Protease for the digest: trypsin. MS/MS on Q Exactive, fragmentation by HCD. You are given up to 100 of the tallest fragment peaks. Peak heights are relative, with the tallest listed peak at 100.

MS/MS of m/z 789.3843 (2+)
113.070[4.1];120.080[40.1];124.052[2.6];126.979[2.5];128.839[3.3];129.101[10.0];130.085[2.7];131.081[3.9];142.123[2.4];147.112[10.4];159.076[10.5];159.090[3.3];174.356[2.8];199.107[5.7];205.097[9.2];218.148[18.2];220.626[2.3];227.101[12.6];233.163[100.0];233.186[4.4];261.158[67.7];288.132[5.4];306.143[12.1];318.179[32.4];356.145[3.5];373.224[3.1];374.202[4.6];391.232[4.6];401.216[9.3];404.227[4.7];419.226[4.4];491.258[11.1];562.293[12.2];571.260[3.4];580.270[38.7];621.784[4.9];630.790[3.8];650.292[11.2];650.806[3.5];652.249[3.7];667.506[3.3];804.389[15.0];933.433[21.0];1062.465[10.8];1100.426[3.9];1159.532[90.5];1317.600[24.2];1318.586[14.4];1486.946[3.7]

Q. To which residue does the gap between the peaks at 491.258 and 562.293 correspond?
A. The peaks are 71.035 apart, matching alanine (A) with residue mass 71.037.

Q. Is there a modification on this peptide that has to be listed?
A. None.

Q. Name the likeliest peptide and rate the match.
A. IFGTPEENQASWAK
How sure: secure
Competing matches: none found

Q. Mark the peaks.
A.
immonium F	120.080
y1-H2O	129.101
y1-NH3	130.085
internal GT-CO	131.081
y1	147.112
internal GT	159.076
immonium W	159.090
internal TP	199.107
internal FG	205.097
y2	218.148
internal PE	227.101
a2	233.163
b2	261.158
internal FGT-H2O	288.132
internal FGT	306.143
b3	318.179
internal PEE	356.145
a4	391.232
b4-H2O	401.216
y3	404.227
b4	419.226
y4	491.258
y5	562.293
y10-H2O++	571.260
y10++	580.270
y11-H2O++	621.784
y11++	630.790
y12-H2O++	650.292
y7	804.389
y8	933.433
y10	1159.532
y12	1317.600

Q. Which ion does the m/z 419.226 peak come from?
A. m/z 419.226 is due to b4, that is, the first 4 residues (IFGT), charge 1+.

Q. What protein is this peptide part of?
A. Jupiter microtubule associated homolog 1 (JPT1, Q9UK76), residues 51 to 64.

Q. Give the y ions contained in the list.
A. y1, y2, y3, y4, y5, y7, y8, y10, y11 and y12.

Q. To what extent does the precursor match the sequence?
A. Compared with the calculated m/z (789.3834), the error amounts to +1.2 ppm.